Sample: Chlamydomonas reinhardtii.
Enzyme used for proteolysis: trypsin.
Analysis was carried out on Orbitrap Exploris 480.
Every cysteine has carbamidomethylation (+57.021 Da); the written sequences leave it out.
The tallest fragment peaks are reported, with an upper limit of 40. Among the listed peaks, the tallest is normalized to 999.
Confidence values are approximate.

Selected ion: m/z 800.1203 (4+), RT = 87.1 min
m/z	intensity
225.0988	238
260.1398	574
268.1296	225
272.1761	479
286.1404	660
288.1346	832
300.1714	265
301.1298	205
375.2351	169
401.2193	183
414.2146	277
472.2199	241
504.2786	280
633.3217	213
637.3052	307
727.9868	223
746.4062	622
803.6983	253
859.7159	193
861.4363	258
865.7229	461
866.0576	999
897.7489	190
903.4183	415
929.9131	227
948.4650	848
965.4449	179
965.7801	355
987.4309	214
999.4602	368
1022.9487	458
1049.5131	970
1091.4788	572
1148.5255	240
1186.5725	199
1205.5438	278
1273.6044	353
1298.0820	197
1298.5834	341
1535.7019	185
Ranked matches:
- TTTWIWNLHADAHDFDSHTSDLEEISR [near certain]
Bonds covered: 17 of 26
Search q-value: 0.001
Observed mass: 3196.452 Da
Fragment assignments:
* 225.0988 = int(SH)
* 260.1398 = int(TW-CO)
* 272.1761 = int(WI-CO)
* 286.1404 = b3-H2O+
* 288.1346 = int(TW)
* 300.1714 = int(WI)
* 301.1298 = int(WN)
* 375.2351 = y3+
* 401.2193 = int(TWI)
* 414.2146 = int(IWN)
* 472.2199 = b4-H2O+
* 504.2786 = y4+
* 633.3217 = y5+
* 637.3052 = y11++
* 727.9868 = y19+++
* 746.4062 = y6+
* 803.6983 = y21+++
* 861.4363 = y7+
* 865.7229 = y22+++
* 866.0576 = y22+++ isotope
* 929.9131 = y16++
* 948.4650 = y8+
* 965.4449 = y24+++
* 965.7801 = y24+++ isotope
* 987.4309 = y17++
* 1022.9487 = y18++
* 1049.5131 = y9+
* 1091.4788 = y19++
* 1186.5725 = y10+
* 1273.6044 = y11+
* 1298.0820 = y22++
* 1298.5834 = y22++ isotope
* 1535.7019 = y13+